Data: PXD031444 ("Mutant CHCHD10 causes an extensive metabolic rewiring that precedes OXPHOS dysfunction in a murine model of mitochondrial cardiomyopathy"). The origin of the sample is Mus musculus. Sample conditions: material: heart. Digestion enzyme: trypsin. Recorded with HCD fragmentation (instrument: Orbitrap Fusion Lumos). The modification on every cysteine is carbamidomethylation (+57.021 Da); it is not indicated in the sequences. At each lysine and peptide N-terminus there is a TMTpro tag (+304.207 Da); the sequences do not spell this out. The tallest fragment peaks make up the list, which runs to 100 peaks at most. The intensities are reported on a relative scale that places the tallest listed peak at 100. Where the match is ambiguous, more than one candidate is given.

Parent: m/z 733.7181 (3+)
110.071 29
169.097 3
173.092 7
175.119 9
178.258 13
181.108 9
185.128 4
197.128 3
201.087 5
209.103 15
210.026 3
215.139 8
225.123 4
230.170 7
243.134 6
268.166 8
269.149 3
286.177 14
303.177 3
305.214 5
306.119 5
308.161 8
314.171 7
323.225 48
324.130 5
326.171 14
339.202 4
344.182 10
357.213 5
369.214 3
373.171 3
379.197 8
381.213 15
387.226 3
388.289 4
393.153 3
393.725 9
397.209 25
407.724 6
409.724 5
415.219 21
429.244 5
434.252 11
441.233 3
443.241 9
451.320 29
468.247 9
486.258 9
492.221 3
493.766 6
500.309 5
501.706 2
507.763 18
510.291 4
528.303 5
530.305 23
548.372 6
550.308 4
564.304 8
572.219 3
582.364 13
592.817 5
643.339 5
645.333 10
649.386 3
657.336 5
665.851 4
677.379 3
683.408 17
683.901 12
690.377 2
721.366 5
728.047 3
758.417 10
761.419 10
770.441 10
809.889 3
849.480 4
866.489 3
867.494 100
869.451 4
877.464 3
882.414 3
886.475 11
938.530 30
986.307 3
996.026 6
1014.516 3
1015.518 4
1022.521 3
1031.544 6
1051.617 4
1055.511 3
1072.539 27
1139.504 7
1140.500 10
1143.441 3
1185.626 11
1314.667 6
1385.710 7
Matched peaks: 175.119 is y1 | 303.177 is y2 | 530.305 is y4 | 645.333 is y5 | 758.417 is y6 | 886.475 is y7 | 1015.518 is y8 | 1072.539 is y9 | 1185.626 is y10 | 1314.667 is y11 | 1385.710 is y12 | 407.724 is b5++ | 443.241 is b6++ | 1014.516 is b7 | 507.763 is b7++ | 564.304 is b8++ | 592.817 is b9++ | 657.336 is b10++ | 721.366 is b11++ | 869.451 is y7-NH3 | 1055.511 is y9-NH3 | 728.047 is parent-NH3+++ | 314.171 is internal AEL | 373.171 is internal ADSV | 110.071 is imm(H) | 305.214 is intact tag
Matches:
1. HADSVAELGEQIDNLQR (99%)
PTMs: only the fixed ones
Intensity explained: 26%
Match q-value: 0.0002
Residues whose order the peaks leave open: H1-V5, N14-L15